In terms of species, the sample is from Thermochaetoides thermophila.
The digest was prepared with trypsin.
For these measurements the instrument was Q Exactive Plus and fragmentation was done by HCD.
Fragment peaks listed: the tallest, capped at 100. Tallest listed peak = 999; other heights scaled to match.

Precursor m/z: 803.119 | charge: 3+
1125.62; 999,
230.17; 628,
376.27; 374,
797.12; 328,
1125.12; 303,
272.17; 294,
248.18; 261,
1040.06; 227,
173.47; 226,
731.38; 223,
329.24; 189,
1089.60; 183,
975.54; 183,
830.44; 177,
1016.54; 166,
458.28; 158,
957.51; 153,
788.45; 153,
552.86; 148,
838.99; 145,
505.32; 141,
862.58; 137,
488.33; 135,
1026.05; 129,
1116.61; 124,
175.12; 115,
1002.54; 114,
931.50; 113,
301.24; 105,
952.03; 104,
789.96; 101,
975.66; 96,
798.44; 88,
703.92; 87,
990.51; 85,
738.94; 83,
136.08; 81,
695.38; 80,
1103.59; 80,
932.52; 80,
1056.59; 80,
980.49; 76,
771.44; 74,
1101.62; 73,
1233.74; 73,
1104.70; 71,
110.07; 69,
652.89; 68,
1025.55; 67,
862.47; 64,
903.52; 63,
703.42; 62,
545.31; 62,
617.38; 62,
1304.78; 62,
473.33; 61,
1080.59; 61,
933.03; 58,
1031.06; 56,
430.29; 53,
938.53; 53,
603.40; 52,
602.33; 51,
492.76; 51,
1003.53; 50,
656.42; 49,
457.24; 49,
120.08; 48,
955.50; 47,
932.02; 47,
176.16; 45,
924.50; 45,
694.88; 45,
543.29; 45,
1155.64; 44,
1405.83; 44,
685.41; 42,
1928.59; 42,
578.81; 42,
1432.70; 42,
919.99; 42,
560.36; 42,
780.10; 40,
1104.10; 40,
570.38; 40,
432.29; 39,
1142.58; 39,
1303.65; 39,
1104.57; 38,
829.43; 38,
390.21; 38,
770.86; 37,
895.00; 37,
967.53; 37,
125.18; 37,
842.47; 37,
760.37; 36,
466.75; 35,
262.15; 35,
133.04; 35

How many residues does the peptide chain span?
16 residues.

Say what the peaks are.
230.17 = tag ion, 376.27 = y(1), 797.12 = parent-H2O^3, 1040.06 = y(15)^2, 731.38 = b(5), 329.24 = b(1), 975.54 = y(14)^2, 830.44 = b(6), 1016.54 = b(15)^2, 458.28 = b(2), 552.86 = y(5)^2, 838.99 = y(11)^2, 505.32 = y(2), 862.58 = y(3), 488.33 = y(4)^2, 1002.54 = b(8), 931.50 = b(7), 301.24 = a(1), 952.03 = b(14)^2, 975.66 = y(4), 703.92 = y(8)^2 iso1, 738.94 = y(9)^2, 1103.59 = b(9), 932.52 = y(13)^2 iso1, 1233.74 = y(6), 1104.70 = y(5), 652.89 = y(7)^2, 903.52 = y(12)^2, 703.42 = y(8)^2, 545.31 = b(3), 617.38 = y(6)^2, 1304.78 = y(7), 1031.06 = y(15)-H2O^2, 430.29 = a(2), 602.33 = b(4), 932.02 = y(13)^2, 1405.83 = y(8), 1432.70 = b(12), 1303.65 = b(11), 895.00 = y(12)-NH3^2

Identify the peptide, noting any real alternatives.
[TMT6plex]-VQ[Deamidated]SGEVTATAEEIK[TMT6plex]EK[TMT6plex], 0.99

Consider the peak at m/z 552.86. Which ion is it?
The peak at m/z 552.86 is assigned to y(5)^2, which represents the last 5 residues (EIKEK), charge 2+.